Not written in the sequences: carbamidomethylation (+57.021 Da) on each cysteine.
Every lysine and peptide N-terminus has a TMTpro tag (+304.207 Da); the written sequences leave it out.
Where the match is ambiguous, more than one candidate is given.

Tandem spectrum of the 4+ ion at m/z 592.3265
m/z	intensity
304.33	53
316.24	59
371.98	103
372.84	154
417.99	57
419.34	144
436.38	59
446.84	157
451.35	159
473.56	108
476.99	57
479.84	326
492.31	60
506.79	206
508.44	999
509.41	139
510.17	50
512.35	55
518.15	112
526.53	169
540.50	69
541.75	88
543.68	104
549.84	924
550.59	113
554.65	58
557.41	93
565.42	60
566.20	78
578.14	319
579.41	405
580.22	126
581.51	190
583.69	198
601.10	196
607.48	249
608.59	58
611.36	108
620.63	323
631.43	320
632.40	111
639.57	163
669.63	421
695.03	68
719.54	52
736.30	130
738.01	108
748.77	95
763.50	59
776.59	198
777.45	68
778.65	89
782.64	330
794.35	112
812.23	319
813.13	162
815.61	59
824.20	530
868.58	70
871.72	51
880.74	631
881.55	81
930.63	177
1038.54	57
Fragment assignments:
451.35,y1+
508.44,y2+
607.48,y3+
304.33,y3++
436.38,y5++
557.41,y7++
601.10,y8++
669.63,y9++
446.84,y9+++
479.84,y10+++
776.59,y11++
518.15,y11+++
812.23,y12++
541.75,y12+++
868.58,y13++
579.41,y13+++
419.34,b1+
631.43,b3+
815.61,b5+
748.77,b11++
824.20,b12++
880.74,b13++
509.41,y2+ isotope
608.59,y3+ isotope
632.40,b3+ isotope
Peptide matches:
1) NPDLADVHSLEELVGK with a sodium ion in place of a proton (+21.982 Da) (unlocalised) - 0.90
Measured neutral mass: 2365.277 Da

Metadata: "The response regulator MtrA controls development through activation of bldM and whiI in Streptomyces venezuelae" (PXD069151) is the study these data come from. The sample under study is from Streptomyces venezuelae. Mycelium from 5-day agar colonies lysed (SDS, French press, boiling), methanol/chloroform precipitated, trypsin digested, TMT16plex (12 channels) labelled, pooled, high-pH reversed-phase fractionated, analysed on Orbitrap Eclipse with RTS. Sample details: strain: NRRL B-65442; material: mycelium from agar colonies; time: 5 days; mixed channels: wild type and mtrA deletion, each on MYM agar and R2YE agar; genome: NZ_CP018074.1. The protease here was trypsin. Setup: Orbitrap Eclipse, CID. Fragment tolerance: 0.5 m/z.